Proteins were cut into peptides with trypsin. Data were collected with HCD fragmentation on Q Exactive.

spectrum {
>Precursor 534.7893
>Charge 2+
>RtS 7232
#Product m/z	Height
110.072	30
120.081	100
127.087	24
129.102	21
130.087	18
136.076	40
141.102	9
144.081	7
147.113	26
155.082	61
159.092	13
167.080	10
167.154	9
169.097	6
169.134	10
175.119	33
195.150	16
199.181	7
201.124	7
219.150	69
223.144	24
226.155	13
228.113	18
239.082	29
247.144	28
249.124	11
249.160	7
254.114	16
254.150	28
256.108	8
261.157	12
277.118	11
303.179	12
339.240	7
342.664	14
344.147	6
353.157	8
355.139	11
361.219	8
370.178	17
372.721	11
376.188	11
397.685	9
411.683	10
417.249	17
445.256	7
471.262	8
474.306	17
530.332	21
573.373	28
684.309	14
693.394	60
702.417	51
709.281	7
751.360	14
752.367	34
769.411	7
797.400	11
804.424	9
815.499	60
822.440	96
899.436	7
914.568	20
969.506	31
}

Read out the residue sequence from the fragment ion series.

For the precursor at m/z 534.7893 in charge state 2+, the neutral mass is 1067.564 Da.

Series: y; read from: C-terminus; start: water plus a proton (19.018):
y1 175.119: +156.101 = R
y3 417.249: +242.130 = maybe E + L/I, or K + N; order not shown
y4 530.332: +113.083 = L/I
y5 693.394: +163.062 = Y
y6 822.440: +129.046 = E
y7 969.506: +147.066 = F
MH+ exceeds the last y ion by 99.07, corresponding to V

The b series is read from the N-terminus and starts from a proton (1.007):
b2 247.144: +246.137 = maybe F + V; order not shown
b3 376.188: +129.044 = E

These steps get as far as VFEYL[gap 242.130]R, leaving the gaps open. I and L are not distinguished.

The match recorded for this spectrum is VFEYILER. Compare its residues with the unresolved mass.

LE accounts for the 242.130 gap (calc. 242.127).
Peptide mass: 1067.565 Da (calculated).

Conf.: secure, 99%
Fragment ions:
imm(F) 120.08
imm(Y) 136.08
y1 175.12
a2 219.15
b2 247.14
b3 376.19
y3 417.25
y4 530.33
y5 693.39
y6-H2O 804.42
y6 822.44
y7 969.51